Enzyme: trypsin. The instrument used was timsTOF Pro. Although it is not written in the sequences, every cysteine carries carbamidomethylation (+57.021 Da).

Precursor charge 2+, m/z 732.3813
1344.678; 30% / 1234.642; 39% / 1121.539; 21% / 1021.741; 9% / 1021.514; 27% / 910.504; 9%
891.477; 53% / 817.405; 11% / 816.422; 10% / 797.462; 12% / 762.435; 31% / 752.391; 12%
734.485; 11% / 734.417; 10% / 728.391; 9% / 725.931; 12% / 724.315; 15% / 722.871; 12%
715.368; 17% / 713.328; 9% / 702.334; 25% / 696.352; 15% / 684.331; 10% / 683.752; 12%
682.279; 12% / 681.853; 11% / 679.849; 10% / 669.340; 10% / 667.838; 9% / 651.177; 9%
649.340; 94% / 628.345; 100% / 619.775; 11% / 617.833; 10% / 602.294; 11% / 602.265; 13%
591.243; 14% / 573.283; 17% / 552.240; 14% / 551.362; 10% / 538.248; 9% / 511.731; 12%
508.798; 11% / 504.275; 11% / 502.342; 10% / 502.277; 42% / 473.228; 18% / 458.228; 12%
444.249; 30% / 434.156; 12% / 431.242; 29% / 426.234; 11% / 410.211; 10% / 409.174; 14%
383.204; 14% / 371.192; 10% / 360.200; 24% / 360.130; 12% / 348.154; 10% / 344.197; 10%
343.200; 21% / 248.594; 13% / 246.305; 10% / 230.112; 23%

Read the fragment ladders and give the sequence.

The precursor sits at m/z 732.3813 with charge 2+, so the neutral mass is 1462.748 Da.

The y ions, taken from the C-terminus, build up from water plus a proton (19.018):
y 360.200: +341.182 = a gap, not read here
y 431.242: +71.042 = A
y 502.277: +71.035 = A
y 649.340: +147.063 = F
y 762.435: +113.095 = L/I
y 891.477: +129.042 = E
y 1234.642: +343.165 = a gap, not read here
Beyond the last y ion, up to the whole peptide (MH+): 229.11 = a gap that could be Q + T

b series, read from the N-terminus, beginning at a proton (1.007):
b2 230.112: +229.105 = a gap that could be Q + T
b3 343.200: +113.088 = L/I
b4 444.249: +101.049 = T
b5 573.283: +129.034 = E
b6 702.334: +129.051 = E

The steps fix <229.105>LTEELFAA<341.182>, where a mass stands for residues that they leave open. L stands for leucine or isoleucine, which have the same mass.

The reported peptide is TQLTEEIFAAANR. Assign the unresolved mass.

229.105 = TQ (calculated 229.106)
341.182 = ANR (calculated 341.181)
Whole peptide: calculated 1462.742 Da, measured 1462.748.

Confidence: 99%
Fragment ions: b2 at 230.112, b3 at 343.200, y3 at 360.200, b4-H2O at 426.234, y4 at 431.242, b4 at 444.249, int. LTEE at 473.228, y5 at 502.277, b5 at 573.283, y11++ at 617.833, y6 at 649.340, y12++ at 681.853, b6-H2O at 684.331, b6 at 702.334, y7 at 762.435, y8 at 891.477, y10 at 1121.539, y11 at 1234.642, y12-H2O at 1344.678